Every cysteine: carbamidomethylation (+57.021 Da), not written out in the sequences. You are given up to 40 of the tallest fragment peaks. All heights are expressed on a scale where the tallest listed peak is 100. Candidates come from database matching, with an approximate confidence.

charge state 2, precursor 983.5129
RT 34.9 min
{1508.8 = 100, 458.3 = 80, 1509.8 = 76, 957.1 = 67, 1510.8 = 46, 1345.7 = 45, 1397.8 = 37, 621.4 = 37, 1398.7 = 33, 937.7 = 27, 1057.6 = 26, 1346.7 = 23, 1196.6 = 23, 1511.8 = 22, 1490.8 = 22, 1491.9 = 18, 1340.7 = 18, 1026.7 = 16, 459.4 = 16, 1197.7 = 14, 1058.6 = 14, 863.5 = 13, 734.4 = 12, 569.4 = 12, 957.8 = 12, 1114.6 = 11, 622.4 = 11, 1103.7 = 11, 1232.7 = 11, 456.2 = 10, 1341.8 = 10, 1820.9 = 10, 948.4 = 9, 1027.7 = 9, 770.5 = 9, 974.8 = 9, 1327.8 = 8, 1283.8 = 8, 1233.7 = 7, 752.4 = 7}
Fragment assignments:
458.3: y4
621.4: y5 +Y
734.4: y6 +L
863.5: y7 +E
1026.7: y8 +Y
1196.6: y10 +GL
1283.8: y11 +S
1340.7: y12 +G
1397.8: y13 +G
1510.8: y14 +I
456.2: b5
569.4: b6 +I
770.5: b9 +GGS
1103.7: b12 +GLY
1232.7: b13 +E
1345.7: b14 +L
1508.8: b15 +Y
752.4: b9-H2O
1327.8: b14-H2O
1490.8: b15-H2O
974.8: p-H2O++
459.4: y4 M+1
622.4: y5 M+1
1027.7: y8 M+1
1197.7: y10 M+1
1233.7: b13 M+1
1341.8: y12 M+1
1346.7: b14 M+1
1398.7: y13 M+1
1491.9: b15-H2O M+1
1509.8: b15 M+1
1511.8: y14 M+1
Rank 1: ADIGVIGGSGLYELYPDVK (prob. 99%)
Mods: none
Formula: C90H140N20O29
Theoretical neutral mass: 1965.0095 Da
Error: +0.9 ppm
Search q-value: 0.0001
From protein: S-methyl-5'-thioadenosine phosphorylase (mtnP, A0ABT5UPR3)

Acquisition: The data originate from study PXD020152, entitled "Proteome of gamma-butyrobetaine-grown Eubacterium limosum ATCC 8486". Species: Eubacterium limosum. Sample details: strain: ATCC 8486; genome: CP019962.1; material: cells; treatment: gamma-butyrobetaine as growth substrate; dose: 50 mM; medium: defined anaerobic low salt medium. Proteolytic enzyme: trypsin. The mass spectrometer was Orbitrap Fusion. Low-resolution MS/MS; allow 0.5 m/z on fragment masses.